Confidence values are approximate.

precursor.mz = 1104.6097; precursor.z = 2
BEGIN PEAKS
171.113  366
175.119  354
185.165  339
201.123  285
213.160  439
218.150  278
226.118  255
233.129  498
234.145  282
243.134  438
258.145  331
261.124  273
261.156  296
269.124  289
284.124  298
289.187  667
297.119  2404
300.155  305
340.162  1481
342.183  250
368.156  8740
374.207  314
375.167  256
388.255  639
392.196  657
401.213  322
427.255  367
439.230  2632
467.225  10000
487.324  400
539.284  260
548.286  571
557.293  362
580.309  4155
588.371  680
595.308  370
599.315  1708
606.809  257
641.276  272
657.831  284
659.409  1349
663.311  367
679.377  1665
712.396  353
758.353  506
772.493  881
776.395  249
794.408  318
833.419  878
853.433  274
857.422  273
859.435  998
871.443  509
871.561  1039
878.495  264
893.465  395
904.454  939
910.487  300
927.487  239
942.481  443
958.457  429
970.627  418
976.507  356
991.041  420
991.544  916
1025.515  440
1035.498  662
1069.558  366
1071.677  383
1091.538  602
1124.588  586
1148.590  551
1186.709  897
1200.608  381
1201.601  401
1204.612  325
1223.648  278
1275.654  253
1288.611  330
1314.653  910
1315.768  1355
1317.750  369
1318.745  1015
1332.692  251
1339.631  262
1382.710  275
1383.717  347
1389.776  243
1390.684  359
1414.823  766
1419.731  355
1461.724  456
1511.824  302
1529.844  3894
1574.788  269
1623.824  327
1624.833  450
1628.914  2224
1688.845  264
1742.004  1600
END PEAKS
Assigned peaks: b6 467.23; b5 368.16; b7 580.31; y15 1529.84; a6 439.23; b4 297.12; y16 1628.91; b8 679.38; y17 1742.00; a5 340.16; y7 659.41; y9 871.56; y12 1186.71; y8 772.49; y14 1414.82; y6 588.37; y3 289.19; y4 388.26; internal VL 213.16; y10 970.63; y5 487.32; b10 893.47; y11 1071.68; internal VLVD 427.26; internal AV 171.11; internal VL-CO 185.17; b9 794.41; y15-H2O 1511.82; a4 269.12; y2-NH3 201.12; y2 218.15; b9-H2O 776.40
Peptide call: [Gln->pyro-Glu]-QAGGAVLVDVEDTVVLATVVAAK
Confidence: 99%
Other candidates: -
Modified residues: cyclisation to pyroglutamate on the N-terminus
Precursor error: -0.0 ppm
Bond coverage: 18 of 22
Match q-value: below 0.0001
From protein: Polyribonucleotide nucleotidyltransferase (pnp, Q0KCT4)
Location: 28-50
Species: Cupriavidus necator
Residues whose order the peaks leave open: Q1-G4, A22-K23

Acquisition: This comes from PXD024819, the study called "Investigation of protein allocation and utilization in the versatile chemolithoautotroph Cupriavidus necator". Sample from Cupriavidus necator H16. Recorded for this sample: strain: H16 (DSM 428); genome: GCA_000009285.2; material: whole cells; setting: chemostat steady state; medium: minimal medium, ammonium limitation (fructose carbon source); dilution rate: 0.20 per hour. Digestion was done with trypsin. Instrument: Q Exactive HF; fragmentation: HCD.